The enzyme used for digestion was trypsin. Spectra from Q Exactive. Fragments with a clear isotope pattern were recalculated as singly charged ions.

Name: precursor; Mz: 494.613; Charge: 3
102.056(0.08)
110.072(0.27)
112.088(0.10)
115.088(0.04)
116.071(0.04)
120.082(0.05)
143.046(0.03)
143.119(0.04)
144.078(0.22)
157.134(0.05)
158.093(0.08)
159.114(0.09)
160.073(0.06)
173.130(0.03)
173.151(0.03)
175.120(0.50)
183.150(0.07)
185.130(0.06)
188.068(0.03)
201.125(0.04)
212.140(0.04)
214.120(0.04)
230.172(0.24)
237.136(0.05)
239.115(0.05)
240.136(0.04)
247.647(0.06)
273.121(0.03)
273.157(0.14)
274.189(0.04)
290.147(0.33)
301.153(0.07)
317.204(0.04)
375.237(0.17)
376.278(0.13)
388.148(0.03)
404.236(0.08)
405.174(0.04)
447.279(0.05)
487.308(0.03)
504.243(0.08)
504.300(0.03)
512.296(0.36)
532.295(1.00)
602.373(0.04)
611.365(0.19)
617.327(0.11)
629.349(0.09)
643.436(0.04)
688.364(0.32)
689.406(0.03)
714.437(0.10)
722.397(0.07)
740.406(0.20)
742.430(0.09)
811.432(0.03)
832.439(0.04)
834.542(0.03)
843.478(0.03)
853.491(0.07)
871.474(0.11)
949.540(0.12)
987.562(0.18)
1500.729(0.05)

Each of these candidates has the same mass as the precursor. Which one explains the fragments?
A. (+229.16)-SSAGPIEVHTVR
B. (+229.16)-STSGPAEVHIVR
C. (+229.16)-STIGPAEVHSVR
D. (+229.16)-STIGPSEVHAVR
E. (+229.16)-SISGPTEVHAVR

It's A: (+229.16)-SSAGPIEVHTVR.

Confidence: 0.99
Assignments: y1 175.120 | y2 274.189 | y3 375.237 | y4 512.296 | y5 611.365 | y6 740.406 | y7 853.491 | b1 317.204 | b2 404.236 | b4 532.295 | b5 629.349 | b6 742.430 | b7 871.474 | y1-NH3 158.093 | y4-H2O 2+ 247.647 | y6-H2O 722.397 | a3 447.279 | a4 504.300 | a6 714.437 | a7 843.478 | internal TV-CO 173.130 | internal TV 201.125 | internal VH 237.136 | internal HT 239.115 | imm E 102.056 | imm H 110.072 | imm R-NH3 112.088 | cleaved tag 230.172